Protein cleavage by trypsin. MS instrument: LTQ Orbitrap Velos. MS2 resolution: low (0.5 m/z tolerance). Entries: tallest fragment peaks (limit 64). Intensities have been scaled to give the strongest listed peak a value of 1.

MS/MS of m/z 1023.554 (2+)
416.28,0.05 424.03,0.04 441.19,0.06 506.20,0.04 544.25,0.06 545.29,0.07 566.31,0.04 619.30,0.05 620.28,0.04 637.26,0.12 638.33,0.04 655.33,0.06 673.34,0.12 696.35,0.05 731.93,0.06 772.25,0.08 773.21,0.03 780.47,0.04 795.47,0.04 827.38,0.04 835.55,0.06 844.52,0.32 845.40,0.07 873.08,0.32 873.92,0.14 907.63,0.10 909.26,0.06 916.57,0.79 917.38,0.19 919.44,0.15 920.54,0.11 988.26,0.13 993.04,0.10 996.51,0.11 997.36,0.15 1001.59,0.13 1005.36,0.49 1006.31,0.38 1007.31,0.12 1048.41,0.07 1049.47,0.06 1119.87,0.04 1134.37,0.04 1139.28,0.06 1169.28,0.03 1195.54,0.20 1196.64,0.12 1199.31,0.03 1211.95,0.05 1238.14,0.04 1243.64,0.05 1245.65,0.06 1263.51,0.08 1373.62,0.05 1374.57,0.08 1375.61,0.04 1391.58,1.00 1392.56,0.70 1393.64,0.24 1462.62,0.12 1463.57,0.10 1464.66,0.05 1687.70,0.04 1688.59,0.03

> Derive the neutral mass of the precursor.
With 1.00728 as the proton mass, (m/z − 1.00728) × 2 = 2045.093 Da.

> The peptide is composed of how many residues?
18 amino acid residues.

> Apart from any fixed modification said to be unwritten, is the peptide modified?
No, none to report.

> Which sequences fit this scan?
1. TISGPQAPVFEFVEQLRK | confident

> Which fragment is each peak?
y11 (1391.58); y16^2 (916.57); y11 13C (1392.56); y14^2 (844.52); y15^2 (873.08); y9 (1195.54); y7 (919.44); y5 (673.34); b7-H2O (637.26); y12 (1462.62); y9 13C (1196.64); y7 13C (920.54); y16-H2O^2 (907.63); y12 13C (1463.57); y6 (772.25); y11-NH3 (1374.57); y8 (1048.41); y12^2 (731.93); y4 (544.25); b13 (1373.62); y11^2 (696.35); y3 (416.28); y11-NH3 13C (1375.61); b6-H2O (566.31); y14 (1687.70); y6 13C (773.21); y14 13C (1688.59)

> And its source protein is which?
Fatty acid synthase (FASN, P49327), residues 650 to 667.

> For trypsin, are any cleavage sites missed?
1 left uncut: after R17.

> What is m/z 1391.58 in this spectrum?
m/z 1391.58 represents y11, namely the last 11 residues (PVFEFVEQLRK), charge 1+.

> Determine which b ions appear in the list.
b13.